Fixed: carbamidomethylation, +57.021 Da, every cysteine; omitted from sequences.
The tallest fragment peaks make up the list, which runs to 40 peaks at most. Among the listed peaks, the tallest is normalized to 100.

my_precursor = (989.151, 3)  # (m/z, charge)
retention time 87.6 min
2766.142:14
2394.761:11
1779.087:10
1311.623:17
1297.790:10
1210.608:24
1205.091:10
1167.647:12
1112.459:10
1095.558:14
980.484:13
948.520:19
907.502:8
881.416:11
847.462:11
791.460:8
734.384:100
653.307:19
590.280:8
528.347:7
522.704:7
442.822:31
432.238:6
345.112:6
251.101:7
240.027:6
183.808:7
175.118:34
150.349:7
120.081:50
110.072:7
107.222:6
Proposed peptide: GDMIHVLDVFNANDLTDFTIPAYIDR
Assignment confidence: 0.90
Mods: none
Elemental formula: C133H201N33O42S
Calculated mass: 2964.4328 Da
Intensity explained: 56%
Measured neutral mass: 2964.431 Da
Order not fixed by the main ion series: G1-V6, L7-D8, F10-T16, D17-F18, P21-D25
Ions assigned: 175.118 = y(1) +R; 734.384 = y(6); 847.462 = y(7) +I; 948.520 = y(8) +T; 1210.608 = y(10) +DF; 653.307 = b(6); 881.416 = b(8) +LD; 980.484 = b(9) +V; 110.072 = H immonium; 120.081 = F immonium

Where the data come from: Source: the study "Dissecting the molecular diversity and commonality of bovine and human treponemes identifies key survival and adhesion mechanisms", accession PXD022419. Conditions of this sample: material: cell pellet. For digestion, trypsin was used. The data come from Q Exactive.